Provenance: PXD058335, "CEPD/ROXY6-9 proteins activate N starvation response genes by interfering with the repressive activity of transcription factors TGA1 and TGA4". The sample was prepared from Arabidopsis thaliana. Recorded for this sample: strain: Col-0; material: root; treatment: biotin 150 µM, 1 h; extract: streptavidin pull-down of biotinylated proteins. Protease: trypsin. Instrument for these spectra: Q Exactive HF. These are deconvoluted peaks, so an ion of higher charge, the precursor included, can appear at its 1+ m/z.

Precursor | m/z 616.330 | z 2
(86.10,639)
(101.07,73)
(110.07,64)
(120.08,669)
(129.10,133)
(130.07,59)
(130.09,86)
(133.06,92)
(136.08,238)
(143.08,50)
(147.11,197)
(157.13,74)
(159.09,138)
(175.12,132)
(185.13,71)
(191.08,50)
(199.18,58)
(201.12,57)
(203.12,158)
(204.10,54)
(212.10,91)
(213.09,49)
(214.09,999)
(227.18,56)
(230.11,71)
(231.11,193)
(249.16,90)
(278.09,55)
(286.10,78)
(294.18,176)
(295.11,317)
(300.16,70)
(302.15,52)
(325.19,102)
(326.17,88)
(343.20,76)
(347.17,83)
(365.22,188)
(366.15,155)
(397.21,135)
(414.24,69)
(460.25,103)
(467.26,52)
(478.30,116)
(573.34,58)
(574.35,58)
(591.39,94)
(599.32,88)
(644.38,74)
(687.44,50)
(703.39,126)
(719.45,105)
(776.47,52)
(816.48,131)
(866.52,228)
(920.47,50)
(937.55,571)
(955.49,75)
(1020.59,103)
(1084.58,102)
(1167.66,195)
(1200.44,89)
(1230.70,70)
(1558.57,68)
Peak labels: y1 +K at 147.11, y2 +F at 294.18, y3 +A at 365.22, y4 +L at 478.30, y5 +L at 591.39, y6 +Q at 719.45, y7 +F at 866.52, y8 +A at 937.55, y9 +M[Oxidation] at 1084.58, b2 +FM[Oxidation] at 295.11, b3 +A at 366.15, y1-H2O at 129.10, y1-NH3 at 130.09, y5-NH3 at 574.35, y9-CH4SO at 1020.59, b2-CH4SO at 231.11, b3-CH4SO at 302.15, b8-H2O at 920.47, internal-LA-CO at 157.13, internal-LA at 185.13, internal-LL-CO at 199.18, internal-LL at 227.18, internal-AFQ at 347.17, internal-AFQL at 460.25, imm(L/I) at 86.10, imm(Q) at 101.07, imm(F) at 120.08
Interpretation: FM[Oxidation]AFQLLAFK [99%]
Chemical formula: C61H90N12O13S; Calculated monoisotopic mass: 1230.6471 Da; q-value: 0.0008; Measured neutral mass: 1230.645 Da